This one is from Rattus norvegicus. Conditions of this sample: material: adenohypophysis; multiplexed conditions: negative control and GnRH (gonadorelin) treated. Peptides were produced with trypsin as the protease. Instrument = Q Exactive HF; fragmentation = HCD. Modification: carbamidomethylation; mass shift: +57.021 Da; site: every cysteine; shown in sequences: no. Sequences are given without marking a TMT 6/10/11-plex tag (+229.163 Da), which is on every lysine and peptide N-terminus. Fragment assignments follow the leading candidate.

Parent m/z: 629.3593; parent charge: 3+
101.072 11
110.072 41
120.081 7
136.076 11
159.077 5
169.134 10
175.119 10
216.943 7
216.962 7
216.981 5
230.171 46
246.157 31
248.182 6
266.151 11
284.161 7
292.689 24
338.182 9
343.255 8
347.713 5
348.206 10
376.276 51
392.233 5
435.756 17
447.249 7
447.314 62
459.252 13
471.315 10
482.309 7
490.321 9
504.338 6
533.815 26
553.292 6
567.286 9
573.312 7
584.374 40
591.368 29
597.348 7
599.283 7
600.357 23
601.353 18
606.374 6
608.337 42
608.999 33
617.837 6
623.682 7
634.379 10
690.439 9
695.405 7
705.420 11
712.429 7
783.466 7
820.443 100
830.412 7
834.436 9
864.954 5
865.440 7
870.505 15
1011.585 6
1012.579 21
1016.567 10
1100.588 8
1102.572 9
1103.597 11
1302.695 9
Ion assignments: y1 +K 376.276, y2 +A 447.314, y3 +H 584.374, y3^2 292.689, y4 +Q 712.429, y5 +A 783.466, y5^2 392.233, y6 +S 870.505, y6^2 435.756, y8^2 +PV 533.815, b1 +L 343.255, b2 +Q 471.315, b3 +Y 634.379, b4 +A 705.420, b5 +D 820.443, b7 +PV 1016.567, b8 +S 1103.597, b10 +AQ 1302.695, y4-NH3 695.405, y4-NH3^2 348.206, y10-H2O^2 617.837, prec-NH3^3 623.682, int(SA) 159.077, int(PVS-H2O) 266.151, int(PVS) 284.161, immonium Q 101.072, immonium H 110.072, immonium Y 136.076, intact tag 230.171
Sequence: LQYADPVSAQHAK (near certain, 99%)
Mods: only the fixed ones
Elemental formula: C79[13C]8H138N20[15N]2O24
Theoretical neutral mass: 1885.0463 Da
Precursor mass error: +5.2 ppm
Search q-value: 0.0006
From protein: Polypyrimidine tract-binding protein 1 (Ptbp1, Q00438)
Taxon: Rattus norvegicus
Cleavage: one end was not made by the enzyme
Stretches of unproven order: P6-V7